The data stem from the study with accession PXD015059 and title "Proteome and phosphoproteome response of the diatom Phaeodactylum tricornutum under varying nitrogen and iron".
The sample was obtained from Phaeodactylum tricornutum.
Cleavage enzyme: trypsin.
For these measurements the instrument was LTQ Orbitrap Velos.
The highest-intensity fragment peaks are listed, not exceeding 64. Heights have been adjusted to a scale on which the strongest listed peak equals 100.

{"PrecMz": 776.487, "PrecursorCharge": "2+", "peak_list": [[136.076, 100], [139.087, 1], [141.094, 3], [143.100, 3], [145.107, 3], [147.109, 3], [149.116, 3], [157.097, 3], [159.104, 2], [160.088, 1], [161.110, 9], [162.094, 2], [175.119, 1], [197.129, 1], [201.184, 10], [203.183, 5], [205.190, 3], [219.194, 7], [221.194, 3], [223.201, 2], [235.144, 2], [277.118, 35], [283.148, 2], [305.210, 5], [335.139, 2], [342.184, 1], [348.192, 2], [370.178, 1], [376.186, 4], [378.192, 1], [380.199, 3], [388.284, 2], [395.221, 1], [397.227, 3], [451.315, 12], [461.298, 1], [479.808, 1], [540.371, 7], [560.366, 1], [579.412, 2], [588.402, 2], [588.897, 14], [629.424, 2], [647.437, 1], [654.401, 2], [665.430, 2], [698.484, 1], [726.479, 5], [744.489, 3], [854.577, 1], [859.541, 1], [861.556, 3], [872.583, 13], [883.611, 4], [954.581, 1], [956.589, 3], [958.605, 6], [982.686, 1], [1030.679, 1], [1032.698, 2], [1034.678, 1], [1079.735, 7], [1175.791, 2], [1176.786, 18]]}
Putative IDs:
  (+42.01)-AYVPPVK(+304.21)K(+304.21) (prob. 0.99)
Molecular formula: C60[13C]14H122N16[15N]2O17; Calculated monoisotopic mass: 1550.9646 Da; Share of listed intensity explained: 61%; Species: Phaeodactylum tricornutum
Interpreted peaks: 136.076 (imm. Y) | 197.129 (internal VP) | 277.118 (b2) | 305.210 (cleaved tag) | 348.192 (a3) | 376.186 (b3) | 451.315 (y1) | 540.371 (y4++) | 588.897 (y5++) | 629.424 (internal PVK(+304.21)) | 726.479 (internal PPVK(+304.21)) | 883.611 (y2) | 982.686 (y3) | 1079.735 (y4) | 1176.786 (y5)